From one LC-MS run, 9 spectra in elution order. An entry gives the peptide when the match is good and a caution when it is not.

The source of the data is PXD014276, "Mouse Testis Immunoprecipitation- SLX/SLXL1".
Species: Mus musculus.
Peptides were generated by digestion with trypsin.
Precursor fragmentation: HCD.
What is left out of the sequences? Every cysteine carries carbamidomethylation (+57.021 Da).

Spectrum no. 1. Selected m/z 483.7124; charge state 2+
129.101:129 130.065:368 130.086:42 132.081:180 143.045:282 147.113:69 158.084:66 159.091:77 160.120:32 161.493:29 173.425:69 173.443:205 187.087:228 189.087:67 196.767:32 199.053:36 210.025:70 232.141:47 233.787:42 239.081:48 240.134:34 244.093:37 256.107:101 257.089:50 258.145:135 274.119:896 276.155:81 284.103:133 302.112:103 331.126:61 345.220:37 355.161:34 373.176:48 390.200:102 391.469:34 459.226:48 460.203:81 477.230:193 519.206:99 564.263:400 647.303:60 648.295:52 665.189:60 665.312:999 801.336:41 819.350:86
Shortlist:
* DWTSSNEK (confidence 99%)
Error: +1.2 ppm; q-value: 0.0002
Peak identities: y6 at 665.312, a2 at 274.119, y5 at 564.263, y4 at 477.230, y2-H2O at 258.145, b2-H2O at 284.103, y1-H2O at 129.101, b2 at 302.112, y3 at 390.200, y4-NH3 at 460.203, y2 at 276.155, imm W at 159.091, y1 at 147.113, int. TS at 189.087, int. SNE at 331.126, y6-H2O at 647.303, y3-NH3 at 373.176, y4-H2O at 459.226, y1-NH3 at 130.086, int. NE at 244.093

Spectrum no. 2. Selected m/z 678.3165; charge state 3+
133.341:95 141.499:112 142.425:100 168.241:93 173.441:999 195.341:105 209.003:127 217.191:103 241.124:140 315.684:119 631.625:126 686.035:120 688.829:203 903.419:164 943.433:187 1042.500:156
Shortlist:
* GAVGNCVTTMVHNHYASSK (confidence 60%)
* anything else (confidence 40%)
Peak identities: y8 at 943.433, y16++ at 903.419, y9 at 1042.500

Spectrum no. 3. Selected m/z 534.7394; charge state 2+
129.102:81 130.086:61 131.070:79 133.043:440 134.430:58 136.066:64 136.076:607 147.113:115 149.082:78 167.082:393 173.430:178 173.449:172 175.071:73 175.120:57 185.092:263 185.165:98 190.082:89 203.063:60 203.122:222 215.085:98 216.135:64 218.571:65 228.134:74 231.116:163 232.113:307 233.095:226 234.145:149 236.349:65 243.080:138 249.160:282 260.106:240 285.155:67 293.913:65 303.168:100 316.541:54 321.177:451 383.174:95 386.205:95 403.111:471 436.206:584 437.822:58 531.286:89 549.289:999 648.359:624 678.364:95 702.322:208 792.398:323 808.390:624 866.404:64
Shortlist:
* EMCVLDSSK (confidence 99%)
Error: +1.4 ppm; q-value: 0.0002
Peak identities: y5 at 549.289, y6 at 648.359, y7 at 808.390, y4 at 436.206, b3-H2O at 403.111, y3 at 321.177, imm C(cam) at 133.043, int. CV-CO at 232.113, int. CV at 260.106, a2 at 233.095, y2 at 234.145, b2-H2O at 243.080, y1 at 147.113, y3-H2O at 303.168, y5-H2O at 531.286, y1-H2O at 129.102, int. SS at 175.071, y2-H2O at 216.135, y1-NH3 at 130.086

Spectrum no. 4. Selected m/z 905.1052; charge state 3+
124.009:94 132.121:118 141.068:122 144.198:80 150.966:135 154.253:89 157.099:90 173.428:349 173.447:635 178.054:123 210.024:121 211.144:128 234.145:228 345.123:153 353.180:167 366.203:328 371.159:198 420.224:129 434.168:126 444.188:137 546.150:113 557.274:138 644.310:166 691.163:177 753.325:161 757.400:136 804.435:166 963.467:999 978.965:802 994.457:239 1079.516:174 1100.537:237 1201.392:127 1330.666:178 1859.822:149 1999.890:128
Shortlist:
* LPSCVSLPSADSGITQHPLSTESDSK (confidence 90%)
Error: +0.9 ppm; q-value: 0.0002
Peak identities: y9 at 963.467, y19++ at 978.965, y10 at 1100.537, y2 at 234.145, int. PSAD at 371.159, b6 at 644.310, y7 at 753.325, int. PSC at 345.123, b5 at 557.274, b7 at 757.400, b2 at 211.144, int. SCVS at 434.168

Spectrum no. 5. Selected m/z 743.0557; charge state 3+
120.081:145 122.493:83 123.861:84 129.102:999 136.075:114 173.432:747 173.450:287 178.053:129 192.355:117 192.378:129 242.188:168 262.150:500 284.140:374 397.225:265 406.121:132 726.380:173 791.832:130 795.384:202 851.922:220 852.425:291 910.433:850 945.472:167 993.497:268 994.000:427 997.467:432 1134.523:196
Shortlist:
* LKPWLLEVNHSPSFTTDSR (confidence 90%)
Error: +0.9 ppm; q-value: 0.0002
Peak identities: y8 at 910.433, y2 at 262.150, y9 at 997.467, y17++ isotope at 994.000, y15++ isotope at 852.425, y17++ at 993.497, int. PWL at 397.225, y15++ at 851.922, y14++ at 795.384, y10 at 1134.523, b2 at 242.188, imm F at 120.081

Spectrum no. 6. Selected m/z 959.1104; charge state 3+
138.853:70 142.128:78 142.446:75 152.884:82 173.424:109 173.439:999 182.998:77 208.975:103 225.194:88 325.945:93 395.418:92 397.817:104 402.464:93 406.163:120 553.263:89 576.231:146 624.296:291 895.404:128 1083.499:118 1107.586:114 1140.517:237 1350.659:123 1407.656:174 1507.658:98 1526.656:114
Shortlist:
* LHCAAAPEYADPTAGPLGSTSCCSLLR (confidence 90%)
Error: -0.2 ppm; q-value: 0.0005
Peak identities: b6 at 624.296, y10 at 1140.517, y13 at 1407.656, int. PEYAD at 576.231, y7 at 895.404, y12 at 1350.659, y9 at 1083.499, b15-H2O at 1507.658, b5 at 553.263

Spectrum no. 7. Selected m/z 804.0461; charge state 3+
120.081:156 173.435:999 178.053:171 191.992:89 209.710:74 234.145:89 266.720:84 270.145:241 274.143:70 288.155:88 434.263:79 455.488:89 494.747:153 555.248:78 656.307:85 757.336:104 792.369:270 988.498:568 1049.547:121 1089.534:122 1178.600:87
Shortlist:
* SSLLDTQGDFQETPVDQDTVSK (confidence 90%)
Error: -0.8 ppm; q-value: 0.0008
Peak identities: y9 at 988.498, y7 at 792.369, b3-H2O at 270.145, imm F at 120.081, y9++ at 494.747, y10 at 1089.534, y2 at 234.145, b3 at 288.155, y4 at 434.263

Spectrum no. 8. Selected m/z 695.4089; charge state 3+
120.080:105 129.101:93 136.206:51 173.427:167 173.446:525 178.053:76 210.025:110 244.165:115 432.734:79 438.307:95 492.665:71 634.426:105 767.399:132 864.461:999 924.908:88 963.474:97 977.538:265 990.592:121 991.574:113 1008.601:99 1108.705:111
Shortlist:
* KPVIPVVSSTVLPSTYQIR (confidence 90%)
Error: +0.4 ppm; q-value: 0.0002
Peak identities: y7 at 864.461, y8 at 977.538, y6 at 767.399, b10-H2O at 990.592, b10-NH3 at 991.574, b6 at 634.426, b10 at 1008.601, b4 at 438.307, y7++ at 432.734

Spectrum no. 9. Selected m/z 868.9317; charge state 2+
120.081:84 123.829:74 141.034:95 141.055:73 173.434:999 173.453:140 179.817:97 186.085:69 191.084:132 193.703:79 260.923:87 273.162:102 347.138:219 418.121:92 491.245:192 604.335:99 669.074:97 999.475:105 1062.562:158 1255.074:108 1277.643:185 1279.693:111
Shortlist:
* SMQLSQLDMVLDQTK (confidence 90%)
Error: +0.2 ppm; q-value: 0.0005
Peak identities: b3 at 347.138, y4 at 491.245, y11 at 1277.643, y9 at 1062.562, a2 at 191.084, y5 at 604.335